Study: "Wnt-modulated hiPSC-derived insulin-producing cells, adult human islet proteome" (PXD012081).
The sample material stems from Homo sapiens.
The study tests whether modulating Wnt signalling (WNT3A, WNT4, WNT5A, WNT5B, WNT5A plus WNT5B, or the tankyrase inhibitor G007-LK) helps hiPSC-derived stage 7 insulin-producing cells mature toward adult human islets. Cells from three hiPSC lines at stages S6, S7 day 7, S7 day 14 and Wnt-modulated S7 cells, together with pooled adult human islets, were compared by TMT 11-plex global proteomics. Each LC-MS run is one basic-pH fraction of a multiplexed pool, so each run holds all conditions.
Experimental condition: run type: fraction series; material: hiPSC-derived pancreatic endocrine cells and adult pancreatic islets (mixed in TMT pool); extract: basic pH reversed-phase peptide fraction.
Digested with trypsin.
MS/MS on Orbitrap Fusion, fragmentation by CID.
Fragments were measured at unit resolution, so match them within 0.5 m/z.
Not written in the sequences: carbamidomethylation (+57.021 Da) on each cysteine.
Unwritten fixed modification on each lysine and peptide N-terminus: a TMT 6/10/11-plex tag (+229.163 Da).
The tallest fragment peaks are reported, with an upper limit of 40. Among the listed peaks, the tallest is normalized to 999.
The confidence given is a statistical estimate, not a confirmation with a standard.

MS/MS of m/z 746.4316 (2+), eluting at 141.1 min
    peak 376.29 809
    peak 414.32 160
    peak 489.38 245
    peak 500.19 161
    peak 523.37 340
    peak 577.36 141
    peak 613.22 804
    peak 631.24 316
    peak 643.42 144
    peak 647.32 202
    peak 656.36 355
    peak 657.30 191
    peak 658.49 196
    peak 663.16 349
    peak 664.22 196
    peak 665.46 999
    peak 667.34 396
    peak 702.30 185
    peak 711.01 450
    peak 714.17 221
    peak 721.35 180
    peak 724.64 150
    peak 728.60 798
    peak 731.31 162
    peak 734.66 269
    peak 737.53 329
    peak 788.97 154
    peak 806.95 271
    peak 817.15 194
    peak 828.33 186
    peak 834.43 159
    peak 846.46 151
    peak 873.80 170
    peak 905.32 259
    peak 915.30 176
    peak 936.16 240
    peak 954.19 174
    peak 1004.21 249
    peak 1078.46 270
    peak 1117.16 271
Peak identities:
y6 658.49
y8 +GI 828.33
y9 +S 915.30
y10 +Y 1078.46
b2 +AL 414.32
b3 +Y 577.36
b5 +SG 721.35
b6 +I 834.43
b7 +A 905.32
prec-H2O++ 737.53
Best candidate: ALYSGIAPAMLR (prob. 90%)
Chemical formula: C65[13C]4H115N16[15N]O17S; Matched intensity: 18%; From protein: Kidney mitochondrial carrier protein 1 (SLC25A30, Q5SVS4)